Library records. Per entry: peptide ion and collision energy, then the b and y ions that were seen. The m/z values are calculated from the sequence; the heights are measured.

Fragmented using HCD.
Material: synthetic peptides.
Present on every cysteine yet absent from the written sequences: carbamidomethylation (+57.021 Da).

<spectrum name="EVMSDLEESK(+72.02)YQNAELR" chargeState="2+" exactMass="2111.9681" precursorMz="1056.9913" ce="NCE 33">
<mz_array>1753.824 1666.792 1551.765 1438.681 1309.638 1180.596 1093.564 893.448 730.384 602.326 488.283 417.246 288.203 229.118 175.119</mz_array>
<intensity_array>31 19 28 78 88 97 60 100 30 57 35 18 55 54 59</intensity_array>
<assignment>"y14" "y13" "y12" "y11" "y10" "y9" "y8" "y7" "y6" "y5" "y4" "y3" "y2" "b2" "y1"</assignment>
</spectrum>

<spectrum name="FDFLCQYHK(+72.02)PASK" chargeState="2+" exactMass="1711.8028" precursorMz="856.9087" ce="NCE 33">
<mz_array>1030.532 902.473 739.410 602.351 523.255 410.171 402.235 263.103 234.145 147.113</mz_array>
<intensity_array>13 17 25 32 9 56 100 82 34 14</intensity_array>
<assignment>"y8" "y7" "y6" "y5" "b4" "b3" "y4" "b2" "y2" "y1"</assignment>
</spectrum>

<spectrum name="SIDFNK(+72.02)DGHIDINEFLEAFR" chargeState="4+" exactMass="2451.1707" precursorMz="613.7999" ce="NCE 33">
<mz_array>909.421 777.378 751.359 714.344 635.351 600.288 577.262 463.219 389.193 316.150 201.123 175.119</mz_array>
<intensity_array>5 23 3 10 3 3 3 8 4 61 38 100</intensity_array>
<assignment>"b15^2" "b6" "y18^3" "b12^2" "y5" "b10^2" "b5" "b4" "b6^2" "b3" "b2" "y1"</assignment>
</spectrum>

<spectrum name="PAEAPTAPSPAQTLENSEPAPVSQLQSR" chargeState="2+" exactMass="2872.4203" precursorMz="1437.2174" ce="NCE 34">
<mz_array>1883.946 1755.887 1654.839 1541.755 1412.713 1298.670 1253.133 1211.638 1118.564 1118.548 1082.595 985.543 914.505 822.399 718.384 638.314 631.352 567.277 503.294 466.230 390.210 369.177 298.140 262.151 175.119 169.097</mz_array>
<intensity_array>8 10 12 19 23 13 12 10 15 15 100 6 49 5 28 21 8 10 9 10 11 57 40 12 16 28</intensity_array>
<assignment>"y17" "y16" "y15" "y14" "y13" "y12" "y24^2" "y11" "y21^2" "b12" "y10" "y9" "y8" "b9" "y6" "b7" "y5" "b6" "y4" "b5" "y3" "b4" "b3" "y2" "y1" "b2"</assignment>
</spectrum>

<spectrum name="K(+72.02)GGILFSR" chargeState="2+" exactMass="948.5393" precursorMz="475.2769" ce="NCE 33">
<mz_array>688.403 522.303 428.250 409.219 315.166 262.151 258.145 175.119</mz_array>
<intensity_array>10 70 55 66 33 31 12 100</intensity_array>
<assignment>"b6" "y4" "b4" "y3" "b3" "y2" "b2" "y1"</assignment>
</spectrum>

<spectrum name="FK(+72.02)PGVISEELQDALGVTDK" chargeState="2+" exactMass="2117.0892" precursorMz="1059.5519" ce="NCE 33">
<mz_array>1404.685 1188.611 1059.568 946.484 818.425 703.398 632.361 519.277 445.245 363.187 348.192 262.140 147.113</mz_array>
<intensity_array>35 40 27 26 27 40 43 47 16 37 100 28 55</intensity_array>
<assignment>"y13" "y11" "y10" "y9" "y8" "y7" "y6" "y5" "b3" "y3" "b2" "y2" "y1"</assignment>
</spectrum>

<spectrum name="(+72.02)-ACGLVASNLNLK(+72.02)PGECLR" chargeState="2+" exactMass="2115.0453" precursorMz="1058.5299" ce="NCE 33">
<mz_array>971.474 736.880 634.298 288.203 175.119</mz_array>
<intensity_array>30 10 25 37 100</intensity_array>
<assignment>"b17^2" "y12^2" "y5" "y2" "y1"</assignment>
</spectrum>

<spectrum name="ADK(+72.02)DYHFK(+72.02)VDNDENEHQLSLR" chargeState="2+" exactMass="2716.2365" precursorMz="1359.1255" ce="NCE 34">
<mz_array>1915.914 1768.846 1592.686 1568.730 1477.659 1469.661 1363.616 1354.635 1266.094 1248.589 1240.592 1149.521 1125.565 1026.990 996.522 958.461 949.405 882.479 802.337 753.437 735.334 665.278 616.378 502.214 488.319 387.187 375.235 288.203 175.119</mz_array>
<intensity_array>20 28 7 48 9 67 13 66 5 19 19 45 59 12 33 6 69 14 100 76 5 29 39 59 42 31 46 13 54</intensity_array>
<assignment>"y15" "y14" "b12" "y13" "b11" "y12" "b10" "y11" "y19^2" "b9" "y10" "b8" "y9" "y16^2" "y8" "y15^2" "b7" "y7" "b6" "y6" "y12^2" "b5" "y5" "b4" "y4" "b3" "y3" "y2" "y1"</assignment>
</spectrum>

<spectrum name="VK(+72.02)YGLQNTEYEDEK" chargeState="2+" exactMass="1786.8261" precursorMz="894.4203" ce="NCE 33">
<mz_array>1488.649 1325.586 1268.564 1155.480 1027.422 913.379 812.331 683.288 520.277 520.225 463.255 391.182 300.192 276.155 147.113</mz_array>
<intensity_array>60 46 14 13 29 16 14 35 6 12 12 17 100 19 21</intensity_array>
<assignment>"y12" "y11" "y10" "y9" "y8" "y7" "y6" "y5" "b4" "y4" "b3" "y3" "b2" "y2" "y1"</assignment>
</spectrum>

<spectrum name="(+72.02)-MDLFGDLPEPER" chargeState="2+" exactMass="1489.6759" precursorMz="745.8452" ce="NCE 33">
<mz_array>1287.622 1172.595 1059.510 912.442 855.421 740.394 627.310 530.259 530.257 401.214 175.119</mz_array>
<intensity_array>26 6 100 88 15 69 97 5 5 54 14</intensity_array>
<assignment>"y11" "y10" "y9" "y8" "y7" "y6" "y5" "y9^2" "y4" "y3" "y1"</assignment>
</spectrum>